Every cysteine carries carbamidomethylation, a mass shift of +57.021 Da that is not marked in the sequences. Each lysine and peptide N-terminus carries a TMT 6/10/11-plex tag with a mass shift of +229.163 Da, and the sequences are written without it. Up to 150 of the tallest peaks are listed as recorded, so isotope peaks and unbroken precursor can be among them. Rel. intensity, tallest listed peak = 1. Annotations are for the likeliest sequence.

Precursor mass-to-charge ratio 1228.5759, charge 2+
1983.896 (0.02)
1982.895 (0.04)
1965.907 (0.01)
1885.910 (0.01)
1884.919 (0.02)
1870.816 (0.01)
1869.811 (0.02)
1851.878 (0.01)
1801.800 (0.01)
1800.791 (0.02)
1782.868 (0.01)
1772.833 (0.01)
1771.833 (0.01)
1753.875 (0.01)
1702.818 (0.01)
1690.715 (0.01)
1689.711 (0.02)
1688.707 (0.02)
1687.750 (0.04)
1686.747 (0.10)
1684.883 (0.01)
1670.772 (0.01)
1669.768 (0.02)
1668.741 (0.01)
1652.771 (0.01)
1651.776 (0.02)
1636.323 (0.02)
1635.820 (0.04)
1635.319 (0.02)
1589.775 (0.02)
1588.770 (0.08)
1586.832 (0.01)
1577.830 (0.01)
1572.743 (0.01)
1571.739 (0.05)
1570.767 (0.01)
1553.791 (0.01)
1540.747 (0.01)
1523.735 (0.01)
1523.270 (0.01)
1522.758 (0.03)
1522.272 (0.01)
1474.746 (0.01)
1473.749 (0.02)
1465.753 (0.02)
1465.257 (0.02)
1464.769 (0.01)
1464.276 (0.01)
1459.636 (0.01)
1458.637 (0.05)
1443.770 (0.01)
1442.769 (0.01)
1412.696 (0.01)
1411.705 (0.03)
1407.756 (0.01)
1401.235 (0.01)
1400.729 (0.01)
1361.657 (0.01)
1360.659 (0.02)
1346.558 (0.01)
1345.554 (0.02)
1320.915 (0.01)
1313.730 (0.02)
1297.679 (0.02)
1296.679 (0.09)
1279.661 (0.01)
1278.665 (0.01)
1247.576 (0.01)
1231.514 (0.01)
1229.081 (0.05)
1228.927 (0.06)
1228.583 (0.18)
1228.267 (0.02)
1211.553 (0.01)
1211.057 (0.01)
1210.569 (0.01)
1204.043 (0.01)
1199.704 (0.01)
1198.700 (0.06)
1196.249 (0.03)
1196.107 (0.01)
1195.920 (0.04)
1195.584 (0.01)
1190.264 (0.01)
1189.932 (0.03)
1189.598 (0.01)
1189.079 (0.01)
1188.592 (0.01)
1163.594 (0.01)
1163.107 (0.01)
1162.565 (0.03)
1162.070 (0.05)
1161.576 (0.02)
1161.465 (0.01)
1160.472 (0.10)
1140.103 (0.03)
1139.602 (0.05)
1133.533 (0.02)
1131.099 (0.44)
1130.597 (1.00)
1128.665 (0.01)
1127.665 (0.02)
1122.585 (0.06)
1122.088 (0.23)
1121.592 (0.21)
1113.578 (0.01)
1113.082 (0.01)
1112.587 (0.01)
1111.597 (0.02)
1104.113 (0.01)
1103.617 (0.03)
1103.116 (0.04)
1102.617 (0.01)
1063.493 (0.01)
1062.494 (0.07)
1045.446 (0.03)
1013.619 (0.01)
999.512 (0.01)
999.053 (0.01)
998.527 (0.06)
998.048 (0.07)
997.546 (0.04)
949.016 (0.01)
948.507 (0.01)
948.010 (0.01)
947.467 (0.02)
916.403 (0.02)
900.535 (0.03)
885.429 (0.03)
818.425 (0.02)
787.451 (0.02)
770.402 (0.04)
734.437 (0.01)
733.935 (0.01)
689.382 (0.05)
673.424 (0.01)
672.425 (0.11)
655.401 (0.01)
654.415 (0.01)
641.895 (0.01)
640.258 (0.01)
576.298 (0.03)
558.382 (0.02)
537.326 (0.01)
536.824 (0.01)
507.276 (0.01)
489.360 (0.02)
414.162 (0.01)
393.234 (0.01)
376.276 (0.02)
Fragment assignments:
376.276: y1
393.234: b1
489.360: y2
507.276: b2
558.382: y3-H3PO4
576.298: b3-H3PO4
672.425: y4-H3PO4
673.424: y4-H3PO4 M+1
689.382: b4-H3PO4
770.402: y4
787.451: y5-H3PO4
818.425: b5-H3PO4
885.429: y5
900.535: y6-H3PO4
916.403: b5
947.467: b6-H3PO4
1013.619: y7-H3PO4
1045.446: b6
1062.494: b7-H3PO4
1063.493: b7-H3PO4 M+1
1111.597: y7
1127.665: y8-H3PO4
1128.665: y8-H3PO4 M+1
1133.533: b8-H3PO4
1160.472: b7
1161.465: b7 M+1
1198.700: y9-H3PO4
1199.704: y9-H3PO4 M+1
1228.583: parent^2
1229.081: parent^2 M+1
1231.514: b8
1247.576: b9-H3PO4
1278.665: y9-H2O
1279.661: y9-NH3
1296.679: y9
1297.679: y9 M+1
1313.730: y10-H3PO4
1345.554: b9
1346.558: b9 M+1
1360.659: b10-H3PO4
1361.657: b10-H3PO4 M+1
1411.705: y10
1412.696: y10 M+1
1442.769: y11-H3PO4
1443.770: y11-H3PO4 M+1
1458.637: b10
1459.636: b10 M+1
1473.749: b11-H3PO4
1474.746: b11-H3PO4 M+1
1540.747: y11
1588.770: b12-H3PO4
1589.775: b12-H3PO4 M+1
1651.776: y12-H2O
1652.771: y12-H2O M+1
1668.741: b12-H2O
1684.883: y13-H3PO4
1686.747: b12
1687.750: b12 M+1
1702.818: b13-H3PO4
1782.868: y13
1800.791: b13
1801.800: b13 M+1
1869.811: b14-H3PO4
1870.816: b14-H3PO4 M+1
1982.895: b15-H3PO4
1983.896: b15-H3PO4 M+1
Candidate peptides:
* YNS[+79.9663]IEEDANILDNS[+79.9663]LK (prob. 99%)
Elemental formula: C94[13C]8H166N22[15N]2O41P2
Calculated mass: 2455.1327 Da
Precursor error: +1.9 ppm
Bonds covered: 14 of 15
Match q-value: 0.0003
Taxon: Plasmodium falciparum
Stretches of unproven order: I4-E5

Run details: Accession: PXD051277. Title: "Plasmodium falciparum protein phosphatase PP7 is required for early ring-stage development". In terms of species, the sample is from Plasmodium falciparum 3D7. Sample details: strain: 3D7 DiCre PP7-HA:loxP; material: schizonts (saponin-lysed parasite pellet); medium: RPMI 1640 with Albumax II in human erythrocytes; extract: SMOAC phosphopeptide enrichment, basic reversed-phase fractionation; tmt channels: vehicle (DMSO) vs rapamycin-induced PP7 disruption, 5 each; fraction: fraction 4. Cleaved with trypsin. These are CID spectra acquired on Orbitrap Eclipse.